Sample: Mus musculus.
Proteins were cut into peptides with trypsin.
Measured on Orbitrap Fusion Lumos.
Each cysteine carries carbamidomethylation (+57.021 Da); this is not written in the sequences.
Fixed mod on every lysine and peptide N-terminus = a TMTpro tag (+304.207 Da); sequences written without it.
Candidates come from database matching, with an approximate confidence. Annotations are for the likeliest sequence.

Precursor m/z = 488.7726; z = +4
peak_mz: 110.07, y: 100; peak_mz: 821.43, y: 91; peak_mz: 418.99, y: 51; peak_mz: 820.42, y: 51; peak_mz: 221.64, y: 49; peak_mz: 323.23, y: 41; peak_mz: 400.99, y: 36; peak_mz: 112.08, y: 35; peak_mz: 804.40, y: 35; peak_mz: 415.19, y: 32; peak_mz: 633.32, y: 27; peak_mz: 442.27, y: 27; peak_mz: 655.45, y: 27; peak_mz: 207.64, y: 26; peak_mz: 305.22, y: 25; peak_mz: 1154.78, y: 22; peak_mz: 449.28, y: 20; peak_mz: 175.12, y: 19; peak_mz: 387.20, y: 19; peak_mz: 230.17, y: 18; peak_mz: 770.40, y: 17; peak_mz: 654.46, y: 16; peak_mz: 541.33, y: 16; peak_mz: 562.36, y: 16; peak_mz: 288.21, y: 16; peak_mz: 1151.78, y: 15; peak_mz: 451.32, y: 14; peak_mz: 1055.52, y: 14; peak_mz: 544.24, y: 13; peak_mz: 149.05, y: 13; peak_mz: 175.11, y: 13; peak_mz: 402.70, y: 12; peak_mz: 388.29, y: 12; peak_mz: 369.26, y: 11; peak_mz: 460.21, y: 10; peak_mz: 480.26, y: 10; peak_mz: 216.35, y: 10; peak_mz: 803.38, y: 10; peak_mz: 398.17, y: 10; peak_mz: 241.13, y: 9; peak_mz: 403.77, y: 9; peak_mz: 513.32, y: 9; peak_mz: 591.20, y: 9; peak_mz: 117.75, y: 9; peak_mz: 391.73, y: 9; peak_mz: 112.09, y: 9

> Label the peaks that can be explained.
175.12 y(1) +R; 288.21 y(2) +L; 633.32 y(5) +SEE; 1055.52 y(9); 369.26 b(1)^2 +K; 449.28 b(2)^2 +C; 110.07 imm. H; 305.22 tag ion

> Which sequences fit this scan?
KCPSTHSEELR, probability 0.99

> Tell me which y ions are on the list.
y1, y2, y5 and y9.

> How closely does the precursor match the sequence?
Calculation gives m/z 488.7683, hence an error of +8.7 ppm.